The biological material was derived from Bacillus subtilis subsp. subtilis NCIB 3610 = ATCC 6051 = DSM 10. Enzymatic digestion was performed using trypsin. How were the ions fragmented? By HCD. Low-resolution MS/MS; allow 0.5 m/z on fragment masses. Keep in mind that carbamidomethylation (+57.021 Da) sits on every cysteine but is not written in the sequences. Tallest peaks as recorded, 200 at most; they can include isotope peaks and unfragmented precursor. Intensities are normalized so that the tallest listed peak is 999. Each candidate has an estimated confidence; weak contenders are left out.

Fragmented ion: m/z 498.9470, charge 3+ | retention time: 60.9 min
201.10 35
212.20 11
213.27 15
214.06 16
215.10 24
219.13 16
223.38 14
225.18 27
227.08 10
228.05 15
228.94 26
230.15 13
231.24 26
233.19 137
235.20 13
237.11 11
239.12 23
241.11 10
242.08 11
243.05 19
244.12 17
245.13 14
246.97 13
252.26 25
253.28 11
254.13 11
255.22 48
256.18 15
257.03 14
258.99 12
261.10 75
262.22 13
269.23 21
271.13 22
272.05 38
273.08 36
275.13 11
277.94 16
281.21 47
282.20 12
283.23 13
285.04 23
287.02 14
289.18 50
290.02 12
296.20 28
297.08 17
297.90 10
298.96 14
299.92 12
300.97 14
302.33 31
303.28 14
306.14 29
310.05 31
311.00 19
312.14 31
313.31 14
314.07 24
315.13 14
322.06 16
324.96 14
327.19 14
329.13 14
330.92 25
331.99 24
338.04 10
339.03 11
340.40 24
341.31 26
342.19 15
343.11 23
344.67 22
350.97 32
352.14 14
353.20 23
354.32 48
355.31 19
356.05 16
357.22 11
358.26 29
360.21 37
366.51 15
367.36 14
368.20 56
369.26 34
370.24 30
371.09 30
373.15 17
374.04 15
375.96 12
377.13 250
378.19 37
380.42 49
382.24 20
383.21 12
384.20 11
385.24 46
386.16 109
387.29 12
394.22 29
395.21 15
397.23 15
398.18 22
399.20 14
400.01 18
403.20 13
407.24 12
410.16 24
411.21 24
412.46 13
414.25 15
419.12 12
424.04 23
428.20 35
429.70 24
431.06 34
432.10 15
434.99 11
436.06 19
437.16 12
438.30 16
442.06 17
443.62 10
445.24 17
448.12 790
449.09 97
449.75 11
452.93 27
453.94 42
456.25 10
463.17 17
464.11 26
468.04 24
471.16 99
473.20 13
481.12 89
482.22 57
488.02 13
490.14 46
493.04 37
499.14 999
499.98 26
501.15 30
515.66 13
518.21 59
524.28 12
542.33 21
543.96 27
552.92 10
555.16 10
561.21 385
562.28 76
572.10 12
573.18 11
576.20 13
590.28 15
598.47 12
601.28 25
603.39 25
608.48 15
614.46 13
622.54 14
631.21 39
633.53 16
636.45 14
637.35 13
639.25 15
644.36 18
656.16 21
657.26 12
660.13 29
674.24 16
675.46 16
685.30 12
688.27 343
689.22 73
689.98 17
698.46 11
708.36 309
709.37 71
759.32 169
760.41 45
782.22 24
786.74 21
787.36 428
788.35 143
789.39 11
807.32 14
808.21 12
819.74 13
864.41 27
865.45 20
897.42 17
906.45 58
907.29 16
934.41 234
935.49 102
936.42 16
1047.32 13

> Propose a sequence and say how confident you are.
DRVFLGVFLAAMR
Assignment confidence: 99%

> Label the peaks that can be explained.
272.05 is b(2); 306.14 is y(2); 343.11 is a(3); 371.09 is b(3); 377.13 is y(3); 378.19 is y(3) isotope; 448.12 is y(4); 449.09 is y(4) isotope; 518.21 is b(4); 561.21 is y(5); 562.28 is y(5) isotope; 631.21 is b(5); 688.27 is b(6); 689.22 is b(6) isotope; 708.36 is y(6); 709.37 is y(6) isotope; 759.32 is a(7); 787.36 is b(7); 788.35 is b(7) isotope; 864.41 is y(8); 934.41 is b(8); 935.49 is b(8) isotope